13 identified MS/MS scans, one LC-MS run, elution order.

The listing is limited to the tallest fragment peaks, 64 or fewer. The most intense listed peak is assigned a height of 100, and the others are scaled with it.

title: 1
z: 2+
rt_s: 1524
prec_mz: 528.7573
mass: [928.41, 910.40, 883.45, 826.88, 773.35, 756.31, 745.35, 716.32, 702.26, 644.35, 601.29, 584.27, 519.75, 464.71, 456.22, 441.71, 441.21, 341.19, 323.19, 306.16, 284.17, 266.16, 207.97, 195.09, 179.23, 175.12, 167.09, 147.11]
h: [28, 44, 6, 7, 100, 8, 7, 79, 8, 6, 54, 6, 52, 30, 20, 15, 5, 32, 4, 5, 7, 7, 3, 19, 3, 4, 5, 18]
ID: RSELDDGHK - 99%
Mods: none | Precursor mass error: +0.4 ppm | Residues the ladder does not order: R1-D5
Peak annotations: b7 at 773.35, b6 at 716.32, b5 at 601.29, p-H2O++ at 519.75, b8 at 910.40, y3 at 341.19, y4 at 456.22, internal-GH at 195.09, y1 at 147.11, y8-H2O++ at 441.71, b7-NH3 at 756.31, y2-H2O at 266.16, y2 at 284.17, a7 at 745.35, b5-NH3 at 584.27, internal-GH-CO at 167.09

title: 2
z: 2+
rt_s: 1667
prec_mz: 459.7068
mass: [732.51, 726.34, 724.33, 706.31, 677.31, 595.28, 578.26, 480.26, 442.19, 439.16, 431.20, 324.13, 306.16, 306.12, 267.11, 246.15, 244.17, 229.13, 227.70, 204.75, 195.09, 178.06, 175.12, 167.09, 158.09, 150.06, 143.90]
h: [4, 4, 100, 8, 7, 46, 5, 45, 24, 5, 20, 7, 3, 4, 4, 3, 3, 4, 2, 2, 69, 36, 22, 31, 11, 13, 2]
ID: GHEDFSAR - 99%
Mods: none | Precursor mass error: -0.1 ppm | Residues the ladder does not order: F5-S6
Peak annotations: y6 at 724.33, b2 at 195.09, y5 at 595.28, y4 at 480.26, a2 at 167.09, y1 at 175.12, y7++ at 431.20, y1-NH3 at 158.09, y6-H2O at 706.31, b3 at 324.13, y5-NH3 at 578.26, b4 at 439.16, b3-H2O at 306.12, y2-NH3 at 229.13, internal-HE at 267.11, y2 at 246.15

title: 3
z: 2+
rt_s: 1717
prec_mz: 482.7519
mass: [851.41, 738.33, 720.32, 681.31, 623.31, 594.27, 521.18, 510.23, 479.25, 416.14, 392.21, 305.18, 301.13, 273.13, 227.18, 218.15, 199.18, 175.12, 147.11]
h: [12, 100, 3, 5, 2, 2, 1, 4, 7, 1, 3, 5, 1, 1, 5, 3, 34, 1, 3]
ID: LIGSDSSSAK - 99%
Mods: none | Precursor mass error: +2.0 ppm | Residues the ladder does not order: none
Peak annotations: y8 at 738.33, a2 at 199.18, y9 at 851.41, y5 at 479.25, y3 at 305.18, b2 at 227.18, y7 at 681.31, y4 at 392.21, y2 at 218.15, y8-H2O at 720.32, y1 at 147.11, y6 at 594.27

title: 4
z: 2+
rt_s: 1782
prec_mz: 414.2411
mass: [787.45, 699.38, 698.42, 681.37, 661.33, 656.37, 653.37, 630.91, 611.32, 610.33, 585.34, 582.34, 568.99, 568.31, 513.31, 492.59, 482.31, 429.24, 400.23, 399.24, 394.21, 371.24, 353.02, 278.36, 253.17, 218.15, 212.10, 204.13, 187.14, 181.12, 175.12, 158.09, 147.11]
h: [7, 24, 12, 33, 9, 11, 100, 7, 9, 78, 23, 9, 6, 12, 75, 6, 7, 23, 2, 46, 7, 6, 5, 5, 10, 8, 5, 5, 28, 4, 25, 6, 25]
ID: (+42.01)-SLRPNAK - 99%
Mods: acetylation on the N-terminus | Precursor mass error: +1.9 ppm | Residues the ladder does not order: P4-N5
Peak annotations: a6 at 653.37, b5 at 610.33, b3 at 399.24, b6 at 681.37, y1 at 147.11, y5 at 585.34, y4 at 429.24, y6 at 698.42, y5-NH3 at 568.31, y2 at 218.15, a3 at 371.24, internal-PN at 212.10

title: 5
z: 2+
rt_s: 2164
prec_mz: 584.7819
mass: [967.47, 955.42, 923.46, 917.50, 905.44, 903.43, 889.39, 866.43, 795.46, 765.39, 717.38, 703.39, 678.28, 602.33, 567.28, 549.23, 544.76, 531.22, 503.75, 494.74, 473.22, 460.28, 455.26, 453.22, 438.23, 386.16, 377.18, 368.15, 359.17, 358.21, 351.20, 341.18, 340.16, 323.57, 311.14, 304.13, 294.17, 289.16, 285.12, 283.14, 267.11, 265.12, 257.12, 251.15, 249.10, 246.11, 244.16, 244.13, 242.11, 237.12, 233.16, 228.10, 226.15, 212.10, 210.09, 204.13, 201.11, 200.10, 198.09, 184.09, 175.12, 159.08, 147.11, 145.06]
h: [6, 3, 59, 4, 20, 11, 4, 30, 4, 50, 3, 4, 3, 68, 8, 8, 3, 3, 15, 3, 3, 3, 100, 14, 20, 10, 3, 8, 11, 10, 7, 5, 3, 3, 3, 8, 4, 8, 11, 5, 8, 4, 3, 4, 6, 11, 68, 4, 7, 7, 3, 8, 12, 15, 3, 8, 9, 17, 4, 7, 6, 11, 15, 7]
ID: SGTGTYFPNPK - 90%
Mods: none | Precursor mass error: -5.8 ppm | Residues the ladder does not order: S1-G2
Peak annotations: y4 at 455.26, y2 at 244.16, y5 at 602.33, y8 at 923.46, y6 at 765.39, y7 at 866.43, y4-NH3 at 438.23, y8-H2O at 905.44, internal-PN at 212.10, y9-H2O++ at 503.75, y1 at 147.11, y2-H2O at 226.15, b4-H2O at 285.12, b3 at 246.11, y3 at 358.21, b5-H2O at 386.16, b3-H2O at 228.10, b6-H2O at 549.23, b2 at 145.06, internal-TY-CO at 237.12, y3-NH3 at 341.18, internal-YF-CO at 283.14, internal-TY at 265.12, internal-YF at 311.14

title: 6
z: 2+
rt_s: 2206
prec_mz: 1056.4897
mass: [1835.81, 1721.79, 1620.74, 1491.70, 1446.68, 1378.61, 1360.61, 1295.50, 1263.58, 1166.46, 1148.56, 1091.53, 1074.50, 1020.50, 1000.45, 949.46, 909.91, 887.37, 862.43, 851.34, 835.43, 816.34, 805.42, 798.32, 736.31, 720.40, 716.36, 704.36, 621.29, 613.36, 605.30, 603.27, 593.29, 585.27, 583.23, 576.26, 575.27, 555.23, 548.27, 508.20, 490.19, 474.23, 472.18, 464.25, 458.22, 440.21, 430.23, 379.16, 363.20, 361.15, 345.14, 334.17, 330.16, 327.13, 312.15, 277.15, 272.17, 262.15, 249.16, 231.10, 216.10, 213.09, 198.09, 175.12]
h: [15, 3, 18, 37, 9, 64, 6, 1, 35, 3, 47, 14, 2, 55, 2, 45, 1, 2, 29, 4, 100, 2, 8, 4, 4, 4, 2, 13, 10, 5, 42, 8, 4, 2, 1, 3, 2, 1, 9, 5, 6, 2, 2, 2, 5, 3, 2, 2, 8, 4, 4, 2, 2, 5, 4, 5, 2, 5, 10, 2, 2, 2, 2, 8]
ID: IYGGTELDDGAASGTVGGQTSR - 90%
Mods: none | Precursor mass error: -5.6 ppm | Residues the ladder does not order: I1-Y2, G18-Q19
Peak annotations: y15 at 1378.61, y11 at 1020.50, y13 at 1148.56, y10 at 949.46, y6 at 605.30, y16 at 1491.70, y14 at 1263.58, y9 at 862.43, y17 at 1620.74, y20 at 1835.81, y12 at 1091.53, y7 at 704.36, a2 at 249.16, b6 at 621.29, y5 at 548.27, y1 at 175.12, y8 at 805.42, b6-H2O at 603.27, y3 at 363.20, y15-H2O at 1360.61, y2 at 262.15, b2 at 277.15, a6 at 593.29, internal-GGTE at 345.14, y18 at 1721.79, b5-H2O at 474.23, b7-H2O at 716.36, internal-GGT at 216.10, b3 at 334.17, internal-GGT-H2O at 198.09, internal-TE at 231.10, internal-TE-H2O at 213.09, internal-YGGT at 379.16, y20-NH3++ at 909.91

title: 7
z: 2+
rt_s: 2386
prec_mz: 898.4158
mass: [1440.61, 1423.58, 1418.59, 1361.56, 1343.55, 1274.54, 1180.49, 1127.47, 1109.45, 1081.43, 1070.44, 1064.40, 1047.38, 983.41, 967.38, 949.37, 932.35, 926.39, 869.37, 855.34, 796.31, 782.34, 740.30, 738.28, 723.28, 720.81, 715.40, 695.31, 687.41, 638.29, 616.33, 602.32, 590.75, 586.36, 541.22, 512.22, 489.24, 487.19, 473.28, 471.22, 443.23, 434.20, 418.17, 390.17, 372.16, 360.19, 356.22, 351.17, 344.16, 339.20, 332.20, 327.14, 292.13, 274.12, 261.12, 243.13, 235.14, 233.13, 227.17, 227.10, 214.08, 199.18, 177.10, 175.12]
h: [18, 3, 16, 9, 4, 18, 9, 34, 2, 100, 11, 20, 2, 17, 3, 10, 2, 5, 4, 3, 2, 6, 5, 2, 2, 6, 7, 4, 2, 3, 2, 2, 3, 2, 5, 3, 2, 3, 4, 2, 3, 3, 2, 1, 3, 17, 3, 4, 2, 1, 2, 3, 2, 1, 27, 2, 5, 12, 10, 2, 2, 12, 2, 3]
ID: LLEPYVPEDNNGQGHN - 99%
Mods: none | Precursor mass error: -0.1 ppm | Residues the ladder does not order: P7-E8, G12-Q13, G14-N16
Peak annotations: y10 at 1081.43, internal-PY at 261.12, y10-NH3 at 1064.40, y13 at 1440.61, internal-PYV at 360.19, internal-PY-CO at 233.13, a2 at 199.18, b2 at 227.17, y11 at 1180.49, b6 at 715.40, y13++ at 720.81, y7 at 740.30, y10++ at 541.22, y12 at 1343.55, y8 at 855.34, y11++ at 590.75, y5 at 512.22, y13-NH3 at 1423.58, b3 at 356.22, y3 at 327.14, a6 at 687.41, b5 at 616.33, y7-NH3 at 723.28, internal-EP at 227.10, internal-LE at 243.13
Likely also present: SSGFGSFGSGGSSGGFGSDR, charge 2, m/z 898.88; its peaks: y1 at 175.12, y4 at 434.20, y6 at 638.29, y7 at 695.31, y8 at 782.34, y9 at 869.37, y10 at 926.39, y11 at 983.41, y12 at 1070.44, y13 at 1127.47, y14 at 1274.54, y15 at 1361.56, y16 at 1418.59

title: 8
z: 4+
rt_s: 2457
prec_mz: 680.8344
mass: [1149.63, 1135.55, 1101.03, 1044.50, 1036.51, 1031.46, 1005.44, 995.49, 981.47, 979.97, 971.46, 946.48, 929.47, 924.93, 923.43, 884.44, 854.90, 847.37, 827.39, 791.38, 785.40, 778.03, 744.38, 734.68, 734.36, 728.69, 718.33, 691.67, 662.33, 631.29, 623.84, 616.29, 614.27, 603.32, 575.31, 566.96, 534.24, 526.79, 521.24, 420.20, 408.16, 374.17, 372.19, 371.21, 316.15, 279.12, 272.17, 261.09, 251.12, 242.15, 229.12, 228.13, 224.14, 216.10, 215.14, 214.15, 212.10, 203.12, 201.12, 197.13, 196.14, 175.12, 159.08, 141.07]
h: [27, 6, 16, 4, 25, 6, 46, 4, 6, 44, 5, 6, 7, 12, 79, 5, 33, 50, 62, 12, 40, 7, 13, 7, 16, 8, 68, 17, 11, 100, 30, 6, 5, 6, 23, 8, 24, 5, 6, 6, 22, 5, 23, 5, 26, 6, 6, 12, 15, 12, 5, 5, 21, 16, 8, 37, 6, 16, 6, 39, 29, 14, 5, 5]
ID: QLFMELLHQRPGHQSAESPNMNR - 99%
Mods: none | Precursor mass error: +0.5 ppm | Residues the ladder does not order: Q1-L2, Q9-Q14, S15-A16, M21-N22
Peak annotations: y5 at 631.29, y16++ at 923.43, y6 at 718.33, y7 at 847.37, y9 at 1005.44, y17++ at 979.97, b13-H2O++ at 785.40, a2 at 214.15, y15++ at 854.90, y5++ at 316.15, y18++ at 1036.51, y4 at 534.24, b3-NH3 at 372.19, internal-FME at 408.16, b2-H2O at 224.14, internal-QS at 216.10, y19++ at 1101.03, y19+++ at 734.36, internal-FM-CO at 251.12, y1 at 175.12, b6-H2O at 744.38, b2 at 242.15, internal-ME at 261.09, y20+++ at 778.03, y3 at 420.20, internal-LFME at 521.24, internal-PN at 212.10, internal-FM at 279.12, y17-NH3++ at 971.46, internal-MEL at 374.17, b3-H2O at 371.21, internal-SA-H2O at 141.07, internal-SA at 159.08, y5-NH3 at 614.27

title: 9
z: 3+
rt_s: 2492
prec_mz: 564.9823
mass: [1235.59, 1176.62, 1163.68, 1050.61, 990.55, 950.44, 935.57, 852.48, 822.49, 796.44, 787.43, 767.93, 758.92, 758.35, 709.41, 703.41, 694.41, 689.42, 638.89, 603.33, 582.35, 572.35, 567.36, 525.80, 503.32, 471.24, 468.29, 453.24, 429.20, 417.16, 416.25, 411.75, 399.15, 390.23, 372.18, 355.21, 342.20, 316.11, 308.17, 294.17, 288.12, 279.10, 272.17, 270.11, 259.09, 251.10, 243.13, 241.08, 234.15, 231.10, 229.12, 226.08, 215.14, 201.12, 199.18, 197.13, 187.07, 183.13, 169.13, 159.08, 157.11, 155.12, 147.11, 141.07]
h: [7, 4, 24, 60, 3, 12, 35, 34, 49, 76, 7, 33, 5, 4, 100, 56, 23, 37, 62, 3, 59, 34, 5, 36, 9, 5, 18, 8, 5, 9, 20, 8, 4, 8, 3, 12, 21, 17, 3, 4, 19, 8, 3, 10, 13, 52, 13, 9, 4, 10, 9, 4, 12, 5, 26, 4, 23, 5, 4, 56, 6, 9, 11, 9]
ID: TGEELLDLIHRPTAK - 99%
Mods: none | Precursor mass error: +2.6 ppm | Residues the ladder does not order: P12-A14
Peak annotations: y6 at 709.41, y14++ at 796.44, y11++ at 638.89, y9 at 1050.61, y10++ at 582.35, y12++ at 703.41, b2 at 159.08, y7 at 822.49, y9++ at 525.80, y8 at 935.57, y5 at 572.35, y13++ at 767.93, y10 at 1163.68, y12-H2O++ at 694.41, internal-GE at 187.07, internal-LLD at 342.20, y4 at 416.25, b3 at 288.12, y8++ at 468.29, internal-GEE at 316.11, internal-EE at 259.09, y6++ at 355.21, y1 at 147.11, internal-EE-CO at 231.10, b3-H2O at 270.11, internal-LD at 229.12, b4 at 417.16, b2-H2O at 141.07, internal-EE-H2O at 241.08, y7++ at 411.75, y14-H2O++ at 787.43, y2-NH3 at 201.12, internal-GEEL at 429.20, y13-H2O++ at 758.92, internal-ELLD at 471.24, b4-H2O at 399.15, internal-HR at 294.17, b7 at 758.35, internal-EEL at 372.18

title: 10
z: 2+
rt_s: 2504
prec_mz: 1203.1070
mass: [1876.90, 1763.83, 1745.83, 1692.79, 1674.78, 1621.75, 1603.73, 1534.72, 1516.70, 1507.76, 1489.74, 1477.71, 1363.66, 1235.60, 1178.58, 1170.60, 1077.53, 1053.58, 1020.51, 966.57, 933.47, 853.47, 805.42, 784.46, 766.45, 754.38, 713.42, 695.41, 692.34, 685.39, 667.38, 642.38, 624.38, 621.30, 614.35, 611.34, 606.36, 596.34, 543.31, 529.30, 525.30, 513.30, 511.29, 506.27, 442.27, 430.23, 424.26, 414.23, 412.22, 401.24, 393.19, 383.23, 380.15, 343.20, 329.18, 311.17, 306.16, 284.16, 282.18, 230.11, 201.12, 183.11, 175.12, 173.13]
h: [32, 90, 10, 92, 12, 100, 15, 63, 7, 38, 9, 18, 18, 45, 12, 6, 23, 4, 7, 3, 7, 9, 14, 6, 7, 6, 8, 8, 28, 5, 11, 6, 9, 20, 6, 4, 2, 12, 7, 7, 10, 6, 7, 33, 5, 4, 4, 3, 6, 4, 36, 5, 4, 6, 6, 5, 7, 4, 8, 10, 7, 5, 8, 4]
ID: VTVTQLAASGNQGTGSQIADISMR - 99%
Mods: none | Precursor mass error: -0.9 ppm | Residues the ladder does not order: V1-T2, V3-T4
Peak annotations: y16 at 1621.75, y17 at 1692.79, y18 at 1763.83, y15 at 1534.72, y12 at 1235.60, y3 at 393.19, y4 at 506.27, y19 at 1876.90, y6 at 692.34, y10 at 1077.53, y5 at 621.30, y13 at 1363.66, y14 at 1477.71, y7 at 805.42, y17-H2O at 1674.78, y11 at 1178.58, y18-H2O at 1745.83, internal-TQ at 230.11, b9-H2O at 853.47, b6-H2O at 624.38, b7 at 713.42, b7-H2O at 695.41, b3-H2O at 282.18, y1 at 175.12, y9 at 1020.51, b2 at 201.12, b5-H2O at 511.29, b5 at 529.30, b8-H2O at 766.45, y15-H2O at 1516.70, y2 at 306.16, y8 at 933.47, internal-TQL at 343.20, b8 at 784.46, b6 at 642.38, internal-VTQ at 329.18, b12 at 1170.60, internal-VTQL at 442.27, b4-H2O at 383.23, b2-H2O at 183.11, internal-VTQ-H2O at 311.17, internal-TVTQ at 430.23, b4 at 401.24, a2 at 173.13, internal-TQLA at 414.23

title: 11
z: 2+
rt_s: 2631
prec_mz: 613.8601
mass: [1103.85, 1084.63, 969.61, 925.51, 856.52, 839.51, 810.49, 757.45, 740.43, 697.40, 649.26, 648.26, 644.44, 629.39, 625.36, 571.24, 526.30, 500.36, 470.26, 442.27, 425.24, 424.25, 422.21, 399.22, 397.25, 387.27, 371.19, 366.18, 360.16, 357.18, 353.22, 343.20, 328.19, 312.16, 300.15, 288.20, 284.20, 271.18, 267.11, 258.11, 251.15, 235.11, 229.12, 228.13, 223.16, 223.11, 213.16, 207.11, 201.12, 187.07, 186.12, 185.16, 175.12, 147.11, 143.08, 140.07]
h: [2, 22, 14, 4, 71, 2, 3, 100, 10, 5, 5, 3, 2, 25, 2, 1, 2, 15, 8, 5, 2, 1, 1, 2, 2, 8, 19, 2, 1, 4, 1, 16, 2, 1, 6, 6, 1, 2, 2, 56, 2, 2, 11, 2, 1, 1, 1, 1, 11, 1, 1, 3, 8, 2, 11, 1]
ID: AADLVQELVLR - 99%
Mods: none | Precursor mass error: +2.1 ppm | Residues the ladder does not order: none
Peak annotations: y6 at 757.45, y7 at 856.52, b3 at 258.11, y5 at 629.39, y9 at 1084.63, b4 at 371.19, a4 at 343.20, y4 at 500.36, y8 at 969.61, internal-DL-CO at 201.12, internal-DL at 229.12, b2 at 143.08, y6-NH3 at 740.43, b5 at 470.26, y3 at 387.27, y1 at 175.12, internal-ADL at 300.15, y2 at 288.20, a5 at 442.27, internal-VQE at 357.18, internal-LV-CO at 185.16, internal-DLV at 328.19, internal-ADLV at 399.22, y2-NH3 at 271.18, internal-VQ at 228.13, internal-LV at 213.16, internal-AD at 187.07

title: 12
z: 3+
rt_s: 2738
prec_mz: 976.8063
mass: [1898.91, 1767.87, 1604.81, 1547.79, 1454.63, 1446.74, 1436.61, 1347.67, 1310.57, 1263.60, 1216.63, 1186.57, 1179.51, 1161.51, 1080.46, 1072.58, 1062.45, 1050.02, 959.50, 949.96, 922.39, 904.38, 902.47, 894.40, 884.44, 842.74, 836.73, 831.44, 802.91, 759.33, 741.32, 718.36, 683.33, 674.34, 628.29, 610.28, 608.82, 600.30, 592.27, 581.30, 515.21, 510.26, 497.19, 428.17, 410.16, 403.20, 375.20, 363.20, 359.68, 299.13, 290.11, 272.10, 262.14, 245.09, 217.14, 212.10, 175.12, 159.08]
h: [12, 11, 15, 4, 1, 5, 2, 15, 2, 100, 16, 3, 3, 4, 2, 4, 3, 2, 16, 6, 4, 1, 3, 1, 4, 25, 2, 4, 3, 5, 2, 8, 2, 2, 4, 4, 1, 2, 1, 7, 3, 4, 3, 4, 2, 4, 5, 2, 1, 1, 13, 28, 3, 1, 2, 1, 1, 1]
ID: ASMIPGGSESIMYGTVMGSIGALHAFTSR - 99%
Mods: none | Precursor mass error: -0.3 ppm | Residues the ladder does not order: A1-S2, P5-G6, G7-E9, S10-I11, G18-S19, T27-S28
Peak annotations: y25++ at 1263.60, b3-H2O at 272.10, y12 at 1216.63, y9 at 959.50, y13 at 1347.67, y16 at 1604.81, b3 at 290.11, y18 at 1898.91, y17 at 1767.87, y6 at 718.36, y5 at 581.30, y18++ at 949.96, y14 at 1446.74, a4 at 375.20, internal-PGGSE at 428.17, y4 at 510.26, y7 at 831.44, y10 at 1072.58, y15 at 1547.79, y17++ at 884.44, b4 at 403.20, y8 at 902.47, internal-PGGSES at 515.21, y23++ at 1186.57, y16++ at 802.91, y20++ at 1050.02, y13++ at 674.34, y3 at 363.20, internal-PGGS at 299.13, y6++ at 359.68, y12++ at 608.82, internal-PGG at 212.10, y1 at 175.12, b2 at 159.08

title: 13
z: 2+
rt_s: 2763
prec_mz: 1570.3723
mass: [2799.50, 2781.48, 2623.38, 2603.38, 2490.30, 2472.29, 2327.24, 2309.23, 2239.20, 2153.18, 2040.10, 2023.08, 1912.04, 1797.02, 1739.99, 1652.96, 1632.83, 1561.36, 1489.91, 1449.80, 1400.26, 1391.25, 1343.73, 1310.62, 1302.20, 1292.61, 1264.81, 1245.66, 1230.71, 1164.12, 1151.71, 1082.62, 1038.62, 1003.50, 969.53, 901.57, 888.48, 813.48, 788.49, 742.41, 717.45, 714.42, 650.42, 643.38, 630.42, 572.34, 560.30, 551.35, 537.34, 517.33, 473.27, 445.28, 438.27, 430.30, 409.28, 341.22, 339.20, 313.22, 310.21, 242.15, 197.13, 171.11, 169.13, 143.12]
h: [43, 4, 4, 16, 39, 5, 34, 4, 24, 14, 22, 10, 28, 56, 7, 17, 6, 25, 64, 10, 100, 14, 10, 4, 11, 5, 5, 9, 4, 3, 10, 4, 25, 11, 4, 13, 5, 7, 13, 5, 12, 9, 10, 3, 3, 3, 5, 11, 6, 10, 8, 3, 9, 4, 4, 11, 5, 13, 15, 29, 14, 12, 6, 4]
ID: VAAVPVIYSSLQDGSYPQLLHLASLSGILK - 99%
Mods: none | Precursor mass error: -0.9 ppm | Residues the ladder does not order: V1-A2, P17-L19, G27-K30
Peak annotations: y26++ at 1400.26, y14 at 1489.91, y17 at 1797.02, y26 at 2799.50, y23 at 2490.30, y22 at 2327.24, b3 at 242.15, y18 at 1912.04, p-H2O++ at 1561.36, y10 at 1038.62, y19 at 2040.10, y15 at 1652.96, y24 at 2603.38, internal-PVI at 310.21, y20 at 2153.18, internal-VP at 197.13, y26-H2O++ at 1391.25, y8 at 788.49, a4 at 313.22, y9 at 901.57, b2 at 171.11, y7 at 717.45, y24++ at 1302.20, b4 at 341.22, y19-NH3 at 2023.08, y11 at 1151.71, b7 at 650.42, y5 at 517.33, y27++ at 1449.80, b5 at 438.27, y23++ at 1245.66, internal-PVIY at 473.27, b8 at 813.48, y16 at 1739.99, b6 at 537.34, b16-H2O at 1632.83, internal-VP-CO at 169.13, y23-H2O at 2472.29, internal-PQL at 339.20, internal-PVIYS at 560.30, b11-H2O at 1082.62, y4 at 430.30, y26-H2O at 2781.48, a2 at 143.12, internal-VPVI at 409.28, y22-H2O at 2309.23, b10-H2O at 969.53, b25 at 2623.38, y22++ at 1164.12, y6 at 630.42

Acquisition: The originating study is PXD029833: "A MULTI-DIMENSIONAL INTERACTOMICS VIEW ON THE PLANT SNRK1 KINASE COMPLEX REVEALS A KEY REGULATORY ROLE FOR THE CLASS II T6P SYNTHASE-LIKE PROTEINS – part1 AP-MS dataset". The sample under study is from Arabidopsis thaliana. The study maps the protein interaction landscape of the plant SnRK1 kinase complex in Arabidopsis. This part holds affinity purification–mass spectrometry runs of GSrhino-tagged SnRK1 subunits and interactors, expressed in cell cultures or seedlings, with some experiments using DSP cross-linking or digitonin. The proteins were cleaved with trypsin.